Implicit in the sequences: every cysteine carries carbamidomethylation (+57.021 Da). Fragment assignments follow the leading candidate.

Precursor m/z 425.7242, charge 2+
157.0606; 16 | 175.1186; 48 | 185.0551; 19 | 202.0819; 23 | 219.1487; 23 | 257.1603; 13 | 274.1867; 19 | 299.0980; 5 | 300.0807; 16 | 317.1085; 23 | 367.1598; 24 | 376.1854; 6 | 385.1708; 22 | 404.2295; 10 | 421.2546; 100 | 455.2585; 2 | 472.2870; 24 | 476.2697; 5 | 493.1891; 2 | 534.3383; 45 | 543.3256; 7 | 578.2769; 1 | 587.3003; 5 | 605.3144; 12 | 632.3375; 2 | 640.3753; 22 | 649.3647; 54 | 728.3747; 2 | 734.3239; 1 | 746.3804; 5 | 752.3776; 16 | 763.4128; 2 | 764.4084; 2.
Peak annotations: 175.1186 [y1], 274.1867 [y2], 421.2546 [y3], 534.3383 [y4], 649.3647 [y5], 763.4128 [y6], 202.0819 [b2], 317.1085 [b3], 257.1603 [y2-NH3], 404.2295 [y3-NH3], 632.3375 [y5-NH3], 746.3804 [y6-NH3], 185.0551 [b2-NH3], 299.0980 [b3-H2O], 300.0807 [b3-NH3], 376.1854 [DIF internal]
Interpretation: SNDIFVR, 99%
Modifications: none
Chemical formula: C37H59N11O12
Theoretical neutral mass: 849.4345 Da
Precursor mass error: -0.7 ppm
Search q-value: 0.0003

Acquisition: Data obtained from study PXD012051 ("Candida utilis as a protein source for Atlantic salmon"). In terms of species, the sample is from Salmo salar. Conditions of this sample: material: blood plasma. Enzyme used for proteolysis: trypsin. Instrument | Q Exactive.